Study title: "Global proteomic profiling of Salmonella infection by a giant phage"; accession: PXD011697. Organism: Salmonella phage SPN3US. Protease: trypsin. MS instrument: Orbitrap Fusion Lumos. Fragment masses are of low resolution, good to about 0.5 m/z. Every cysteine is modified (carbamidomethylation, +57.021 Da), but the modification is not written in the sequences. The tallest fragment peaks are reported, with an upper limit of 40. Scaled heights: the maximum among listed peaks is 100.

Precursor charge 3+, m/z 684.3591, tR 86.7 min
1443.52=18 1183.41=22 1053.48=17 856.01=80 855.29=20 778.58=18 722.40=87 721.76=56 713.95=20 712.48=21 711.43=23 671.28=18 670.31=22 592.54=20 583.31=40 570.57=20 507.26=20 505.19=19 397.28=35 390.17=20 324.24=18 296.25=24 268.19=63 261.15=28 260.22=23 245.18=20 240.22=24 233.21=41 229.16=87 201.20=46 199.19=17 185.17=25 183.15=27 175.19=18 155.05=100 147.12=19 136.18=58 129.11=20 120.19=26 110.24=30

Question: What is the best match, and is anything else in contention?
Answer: LDIPGLPYEDNLQWHIK (confidence 99%)

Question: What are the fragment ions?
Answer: 110.24 is immonium H; 129.11 is y(1)-H2O+; 136.18 is immonium Y; 147.12 is y(1)+; 199.19 is y(3)++; 201.20 is a(2)+; 229.16 is b(2)+; 260.22 is y(2)+; 324.24 is b(3)-H2O+; 397.28 is y(3)+; 583.31 is y(4)+; 711.43 is y(5)+; 721.76 is y(11)++; 778.58 is y(12)++; 855.29 is y(14)++; 1053.48 is y(8)+

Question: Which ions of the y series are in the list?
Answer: y1, y2, y3, y4, y5, y8, y11, y12 and y14.

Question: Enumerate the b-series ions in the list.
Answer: b2.